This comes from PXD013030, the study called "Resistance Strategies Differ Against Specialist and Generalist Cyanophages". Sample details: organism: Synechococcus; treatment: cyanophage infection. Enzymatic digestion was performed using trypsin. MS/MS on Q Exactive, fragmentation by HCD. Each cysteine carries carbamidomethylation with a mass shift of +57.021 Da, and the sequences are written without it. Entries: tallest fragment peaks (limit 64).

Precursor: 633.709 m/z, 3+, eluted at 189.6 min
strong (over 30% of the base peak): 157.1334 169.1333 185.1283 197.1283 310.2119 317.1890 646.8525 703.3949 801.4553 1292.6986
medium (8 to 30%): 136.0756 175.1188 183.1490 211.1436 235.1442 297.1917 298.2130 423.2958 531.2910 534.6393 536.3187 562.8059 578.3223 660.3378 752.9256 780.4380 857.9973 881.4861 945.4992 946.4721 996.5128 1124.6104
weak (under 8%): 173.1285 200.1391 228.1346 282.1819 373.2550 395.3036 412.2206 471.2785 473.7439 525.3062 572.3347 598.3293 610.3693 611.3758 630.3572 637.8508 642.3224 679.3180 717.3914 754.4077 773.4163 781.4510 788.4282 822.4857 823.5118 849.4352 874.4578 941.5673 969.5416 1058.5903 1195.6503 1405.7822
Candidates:
1) AILPVLPAKDTFPYVVR (very high, 99%)
PTMs: none; Elemental formula: C92H147N21O22; Calculated monoisotopic mass: 1898.1030 Da; Matched intensity: 86%; Stretches of unproven order: A1-I2
Matched peaks: y1 (175.12), y3 (373.26), y4 (536.32), y5(2+) (317.19), y6 (780.44), y7 (881.49), y8 (996.51), y9 (1124.61), y9(2+) (562.81), y10 (1195.65), y10(2+) (598.33), y11 (1292.70), y11(2+) (646.85), y12 (1405.78), y12(2+) (703.39), y13(2+) (752.93), y14(2+) (801.46), y14(3+) (534.64), y15(2+) (858.00), y15(3+) (572.33), b2 (185.13), b3 (298.21), y11-H2O(2+) (637.85), a2 (157.13), int(PV-CO) (169.13), int(LP-CO) (183.15), int(PV) (197.13), int(AK) (200.14), int(LP) (211.14), int(LPA) (282.18), int(PAK) (297.19), int(LPV) (310.21), int(PAKD) (412.22), int(ILPV) (423.30), int(PAKDTF) (660.34), immonium Y (136.08)